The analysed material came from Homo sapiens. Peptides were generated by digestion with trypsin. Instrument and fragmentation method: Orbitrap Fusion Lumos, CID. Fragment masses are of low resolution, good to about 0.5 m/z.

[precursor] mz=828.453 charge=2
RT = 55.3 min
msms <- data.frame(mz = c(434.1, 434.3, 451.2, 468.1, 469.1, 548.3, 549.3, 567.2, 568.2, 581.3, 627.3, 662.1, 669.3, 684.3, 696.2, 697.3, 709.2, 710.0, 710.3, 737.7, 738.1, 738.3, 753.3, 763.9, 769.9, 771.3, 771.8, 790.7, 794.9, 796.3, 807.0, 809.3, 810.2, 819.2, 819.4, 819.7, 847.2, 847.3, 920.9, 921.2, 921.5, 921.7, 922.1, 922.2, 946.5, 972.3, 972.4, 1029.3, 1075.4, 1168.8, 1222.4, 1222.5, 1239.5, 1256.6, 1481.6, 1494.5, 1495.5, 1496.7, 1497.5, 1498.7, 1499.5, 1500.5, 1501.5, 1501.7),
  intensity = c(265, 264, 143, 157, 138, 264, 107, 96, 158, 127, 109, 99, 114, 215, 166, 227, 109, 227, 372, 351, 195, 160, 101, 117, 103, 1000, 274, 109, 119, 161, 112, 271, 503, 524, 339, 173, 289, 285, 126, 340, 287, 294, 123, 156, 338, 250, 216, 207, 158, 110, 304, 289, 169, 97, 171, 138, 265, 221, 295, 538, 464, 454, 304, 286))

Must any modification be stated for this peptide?
Yes (a TMTpro tag on the N-terminus and glutarylation on K9).

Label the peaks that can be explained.
434.1 (b1); 581.3 (b2); 627.3 (y4); 684.3 (y5); 710.3 (b3); 809.3 (b4); 819.2 (precursor-H2O²⁺); 847.3 (y6); 946.5 (y7); 972.3 (b5); 1029.3 (b6); 1075.4 (y8); 1222.4 (y9); 1239.5 (b8); 1481.6 (b9)

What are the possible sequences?
(+304.21)-EFEVYGPIK(+114.03)R
Confidence: 0.90

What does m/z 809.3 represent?
The peak at m/z 809.3 is the ion b4, which here means the first 4 residues (EFEV), charge 1+.